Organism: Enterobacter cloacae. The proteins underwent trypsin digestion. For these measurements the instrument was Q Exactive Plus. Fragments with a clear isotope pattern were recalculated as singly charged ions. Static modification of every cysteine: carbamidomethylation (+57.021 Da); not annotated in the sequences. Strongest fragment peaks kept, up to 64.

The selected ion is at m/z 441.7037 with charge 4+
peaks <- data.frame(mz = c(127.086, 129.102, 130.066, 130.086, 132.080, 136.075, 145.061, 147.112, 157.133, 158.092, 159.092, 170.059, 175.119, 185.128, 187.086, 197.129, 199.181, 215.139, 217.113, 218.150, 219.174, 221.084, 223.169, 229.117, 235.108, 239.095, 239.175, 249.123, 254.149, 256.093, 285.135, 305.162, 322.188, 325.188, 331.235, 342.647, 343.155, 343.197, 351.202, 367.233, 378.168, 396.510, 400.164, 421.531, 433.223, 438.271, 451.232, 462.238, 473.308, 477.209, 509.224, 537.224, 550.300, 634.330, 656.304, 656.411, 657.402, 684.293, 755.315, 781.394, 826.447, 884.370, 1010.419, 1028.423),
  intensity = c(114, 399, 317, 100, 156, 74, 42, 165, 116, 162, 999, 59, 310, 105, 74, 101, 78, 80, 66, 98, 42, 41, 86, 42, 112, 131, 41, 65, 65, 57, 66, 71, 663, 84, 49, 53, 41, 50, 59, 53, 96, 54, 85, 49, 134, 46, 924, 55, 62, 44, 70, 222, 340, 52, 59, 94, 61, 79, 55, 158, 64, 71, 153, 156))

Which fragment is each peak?
175.119: y1
322.188: y2
451.232: y3
550.300: y4
400.164: b3
537.224: b4
684.293: b5
342.647: b5^2
378.168: b6^2
884.370: b7
1028.423: b9
158.092: y1-NH3
305.162: y2-NH3
433.223: y3-H2O
217.113: y3-H2O^2
1010.419: b9-H2O
235.108: a2
509.224: a4
656.304: a5
145.061: int SG
229.117: int VE
285.135: int FH
159.092: imm(W)
343.155: b5^2 iso1

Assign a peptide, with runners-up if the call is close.
DFHHFAESGWVEFR - almost certain

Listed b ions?
b3, b4, b5, b6, b7 and b9.

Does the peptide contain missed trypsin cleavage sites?
Missed cleavages: none.

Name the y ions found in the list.
y1, y2, y3 and y4.

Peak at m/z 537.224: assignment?
m/z 537.224 corresponds to b4, i.e. the first 4 residues (DFHH), charge 1+.